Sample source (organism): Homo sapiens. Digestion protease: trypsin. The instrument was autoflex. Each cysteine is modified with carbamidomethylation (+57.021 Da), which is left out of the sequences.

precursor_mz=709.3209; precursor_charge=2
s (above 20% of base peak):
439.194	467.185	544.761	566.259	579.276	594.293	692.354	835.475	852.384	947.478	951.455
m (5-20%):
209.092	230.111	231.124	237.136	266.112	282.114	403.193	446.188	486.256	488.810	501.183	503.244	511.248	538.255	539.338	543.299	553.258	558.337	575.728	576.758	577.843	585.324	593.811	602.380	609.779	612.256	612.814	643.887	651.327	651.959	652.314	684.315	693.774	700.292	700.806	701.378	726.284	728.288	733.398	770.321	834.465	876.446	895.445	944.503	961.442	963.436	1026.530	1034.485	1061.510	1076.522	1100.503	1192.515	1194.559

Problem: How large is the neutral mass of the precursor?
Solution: 1416.627 Da; that is (m/z − 1.00728) times 2.

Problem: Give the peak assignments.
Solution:
VH internal	237.136
a4	439.194
b4	467.185
y8^2	544.761
b5	566.259
y4	579.276
y9^2	594.293
y5	692.354
p-NH3^2	700.806
b6	726.284
y6	852.384
y7	951.455

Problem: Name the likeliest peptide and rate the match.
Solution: DDVHVCIMCLR
Reliability: very high, 99%

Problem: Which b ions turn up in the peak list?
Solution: b4, b5 and b6.

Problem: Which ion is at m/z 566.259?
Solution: m/z 566.259 is labelled b5, which refers to the first 5 residues (DDVHV), charge 1+.